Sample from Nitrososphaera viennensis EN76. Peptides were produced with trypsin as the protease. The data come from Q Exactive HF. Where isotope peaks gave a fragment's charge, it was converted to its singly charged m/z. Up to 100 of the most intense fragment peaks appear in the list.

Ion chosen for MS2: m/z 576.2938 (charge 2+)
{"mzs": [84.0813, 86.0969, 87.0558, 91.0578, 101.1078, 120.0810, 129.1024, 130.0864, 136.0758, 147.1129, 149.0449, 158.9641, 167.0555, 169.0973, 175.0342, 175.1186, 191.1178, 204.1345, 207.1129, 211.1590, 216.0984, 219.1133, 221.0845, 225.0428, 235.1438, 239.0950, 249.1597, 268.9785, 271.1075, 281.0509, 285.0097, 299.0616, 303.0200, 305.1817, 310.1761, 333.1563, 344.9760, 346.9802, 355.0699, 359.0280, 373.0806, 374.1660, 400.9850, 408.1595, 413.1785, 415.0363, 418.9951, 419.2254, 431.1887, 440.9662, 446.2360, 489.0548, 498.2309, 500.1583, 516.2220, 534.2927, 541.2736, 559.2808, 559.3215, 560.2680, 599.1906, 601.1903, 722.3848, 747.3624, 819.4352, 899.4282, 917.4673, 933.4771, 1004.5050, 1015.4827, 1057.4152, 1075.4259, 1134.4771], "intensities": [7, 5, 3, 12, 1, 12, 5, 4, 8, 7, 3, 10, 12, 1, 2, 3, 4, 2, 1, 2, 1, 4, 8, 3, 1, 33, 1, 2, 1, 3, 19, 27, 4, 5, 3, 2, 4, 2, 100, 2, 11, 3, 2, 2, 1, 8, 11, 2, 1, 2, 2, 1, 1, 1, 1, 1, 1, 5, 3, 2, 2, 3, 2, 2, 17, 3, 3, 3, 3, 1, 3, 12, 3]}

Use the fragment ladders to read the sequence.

The precursor appears at m/z 576.2938 with charge 2+; its neutral mass is 1150.573 Da.

y series from the C-terminal end, starting value H2O + H+ (19.018):
y1 175.1186: +156.1008 = R
y 446.2360: +271.1174 = maybe D + R; order not shown
y 559.3215: +113.0855 = L/I
y 722.3848: +163.0633 = Y
y 819.4352: +97.0504 = P
y 933.4771: +114.0419 = N
y 1004.5050: +71.0279 = A
Mass difference, last y ion to MH+: 147.08 = F

The b ions, taken from the N-terminus, build up from a proton (1.007):
b2 219.1133: +218.1060 = maybe A + F; order not shown
b3 333.1563: +114.0430 = N

That gives FANPYL<gap 271.1174>R; these steps do not settle the rest. L stands for leucine or isoleucine, which have the same mass.

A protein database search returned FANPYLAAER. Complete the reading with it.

AAE accounts for the 271.1174 gap (calc. 271.117).
The whole peptide comes to 1150.577 Da, against 1150.573 measured.

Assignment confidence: confident
Assignments:
m/z 86.0969: Imm-L/I
m/z 87.0558: Imm-N
m/z 120.0810: Imm-F
m/z 136.0758: Imm-Y
m/z 175.1186: y1
m/z 191.1178: a2
m/z 219.1133: b2
m/z 333.1563: b3
m/z 413.1785: b4-NH3
m/z 446.2360: y4
m/z 559.3215: y5
m/z 722.3848: y6
m/z 819.4352: y7
m/z 933.4771: y8
m/z 1004.5050: y9